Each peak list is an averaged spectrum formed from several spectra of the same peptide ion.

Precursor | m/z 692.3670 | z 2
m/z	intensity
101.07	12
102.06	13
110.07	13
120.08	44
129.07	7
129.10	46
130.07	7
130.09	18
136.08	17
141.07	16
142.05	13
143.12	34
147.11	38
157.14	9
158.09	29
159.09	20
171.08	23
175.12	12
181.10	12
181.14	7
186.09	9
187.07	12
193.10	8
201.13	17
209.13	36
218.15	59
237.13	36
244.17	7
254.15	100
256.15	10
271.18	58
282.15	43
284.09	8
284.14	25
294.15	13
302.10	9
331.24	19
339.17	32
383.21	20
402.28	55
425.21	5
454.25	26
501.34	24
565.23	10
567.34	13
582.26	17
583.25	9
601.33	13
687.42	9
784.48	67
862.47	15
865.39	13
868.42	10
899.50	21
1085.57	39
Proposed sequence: [Carbamidomethyl]-QLGEDPWVAIAK [98%]
Monoisotopic mass: 1382.7194 Da; Bonds covered: 10 of 11; Protein's organism: Escherichia coli; Stretches of unproven order: G3-E4
Peaks accounted for: 101.07 imm. Q, 102.06 imm. E, 129.10 y1-18, 130.09 y1-17, 147.11 y1, 158.09 a1, 159.09 imm. W, 186.09 b1, 187.07 internal GE, 201.13 y2-17, 218.15 y2, 256.15 internal PW-28, 271.18 a2, 282.15 b2-17, 284.09 internal GED-18, 284.14 internal PW, 302.10 internal GED, 331.24 y3, 339.17 b3-17, 383.21 internal PWV, 402.28 y4, 454.25 internal PWVA, 501.34 y5, 567.34 internal PWVAI, 582.26 b5-18, 583.25 b5-18 iso1, 687.42 y6, 784.48 y7, 865.39 b7-18, 899.50 y8, 1085.57 y10

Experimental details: The sample originates from Escherichia coli. Fragmentation = HCD.